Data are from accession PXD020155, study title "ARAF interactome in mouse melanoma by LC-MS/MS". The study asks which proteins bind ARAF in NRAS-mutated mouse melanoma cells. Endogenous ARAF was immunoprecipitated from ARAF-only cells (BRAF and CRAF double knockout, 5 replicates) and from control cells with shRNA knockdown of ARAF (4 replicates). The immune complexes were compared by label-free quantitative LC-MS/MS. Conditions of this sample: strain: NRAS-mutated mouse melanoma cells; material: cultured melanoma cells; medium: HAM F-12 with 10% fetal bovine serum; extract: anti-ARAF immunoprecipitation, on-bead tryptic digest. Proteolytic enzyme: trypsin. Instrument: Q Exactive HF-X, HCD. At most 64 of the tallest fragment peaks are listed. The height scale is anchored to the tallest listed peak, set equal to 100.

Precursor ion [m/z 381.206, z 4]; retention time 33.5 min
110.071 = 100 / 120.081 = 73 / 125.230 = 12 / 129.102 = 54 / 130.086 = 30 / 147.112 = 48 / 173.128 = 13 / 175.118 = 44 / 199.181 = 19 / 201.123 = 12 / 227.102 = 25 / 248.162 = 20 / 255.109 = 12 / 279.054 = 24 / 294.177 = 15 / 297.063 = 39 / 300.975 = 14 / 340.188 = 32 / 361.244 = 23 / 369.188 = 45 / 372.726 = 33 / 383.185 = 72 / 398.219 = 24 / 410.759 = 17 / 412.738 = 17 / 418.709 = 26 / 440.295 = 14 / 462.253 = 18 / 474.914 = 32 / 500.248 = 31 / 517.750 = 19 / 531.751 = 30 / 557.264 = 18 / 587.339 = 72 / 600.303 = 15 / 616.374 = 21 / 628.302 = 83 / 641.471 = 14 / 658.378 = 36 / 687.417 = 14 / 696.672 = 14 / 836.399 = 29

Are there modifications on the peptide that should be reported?
None.

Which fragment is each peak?
110.071: Imm-H
587.339: y5
129.102: y1-18
147.112: y1
658.378: y6
474.914: y13^3
340.188: internal PEL
500.248: internal DRLD
130.086: y1-17
398.219: y7^2
361.244: y3
248.162: y2
462.253: y9^2
294.177: y5^2

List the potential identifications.
VDRLDGAHAPELTK
Match probability: 99%
Other contenders: -

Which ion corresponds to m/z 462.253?
For m/z 462.253, the assignment is y9^2: the last 9 residues (GAHAPELTK), charge 2+.